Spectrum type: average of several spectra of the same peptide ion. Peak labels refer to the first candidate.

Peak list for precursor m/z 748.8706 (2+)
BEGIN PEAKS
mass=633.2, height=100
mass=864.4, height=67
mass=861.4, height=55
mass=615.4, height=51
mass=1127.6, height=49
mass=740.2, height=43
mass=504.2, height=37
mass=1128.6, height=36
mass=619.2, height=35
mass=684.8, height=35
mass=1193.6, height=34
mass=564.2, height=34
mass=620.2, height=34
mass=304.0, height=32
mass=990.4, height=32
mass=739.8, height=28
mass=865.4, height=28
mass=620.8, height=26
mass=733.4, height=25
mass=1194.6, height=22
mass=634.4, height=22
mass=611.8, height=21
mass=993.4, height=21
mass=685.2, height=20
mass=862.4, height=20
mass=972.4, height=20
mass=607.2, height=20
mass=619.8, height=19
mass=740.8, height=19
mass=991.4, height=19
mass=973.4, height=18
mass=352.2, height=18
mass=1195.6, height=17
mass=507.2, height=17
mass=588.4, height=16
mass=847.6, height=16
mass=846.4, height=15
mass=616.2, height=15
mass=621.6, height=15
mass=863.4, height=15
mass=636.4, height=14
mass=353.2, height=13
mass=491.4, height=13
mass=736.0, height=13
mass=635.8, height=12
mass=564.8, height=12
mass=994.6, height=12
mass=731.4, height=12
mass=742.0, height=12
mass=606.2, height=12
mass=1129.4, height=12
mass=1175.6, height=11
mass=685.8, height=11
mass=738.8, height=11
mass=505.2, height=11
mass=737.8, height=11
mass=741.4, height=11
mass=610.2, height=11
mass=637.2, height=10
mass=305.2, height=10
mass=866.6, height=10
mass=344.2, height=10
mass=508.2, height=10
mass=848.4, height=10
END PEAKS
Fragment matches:
y2	304.0
b3-18	352.2
y4	504.2
y4 isotope	505.2
b4	507.2
y9^2+	564.2
b5-17 or y10-18^2+	619.2
y5	633.2
b5	636.4
y11^2+	684.8
b6-18	731.4
parent-18^2+	740.2
b7-18	846.4
y7	861.4
y7 isotope	862.4
b7	864.4
b7 isotope	865.4
y8-18	972.4
y8	990.4
y8 isotope	991.4
b8	993.4
b8 isotope	994.6
y9	1127.6
y9 isotope	1128.6
b10-18	1175.6
b10	1193.6
b10 isotope	1194.6
Peptide candidates: {"KLQHELDEAEER": 0.99}
Explained intensity: 58% | Order taken from the database: L2-Q3, L6-D7, A9-E10, E11-R12

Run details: The sample is from Danio rerio. The spectra were recorded with CID fragmentation. Fragment m/z values are accurate only to about 0.5.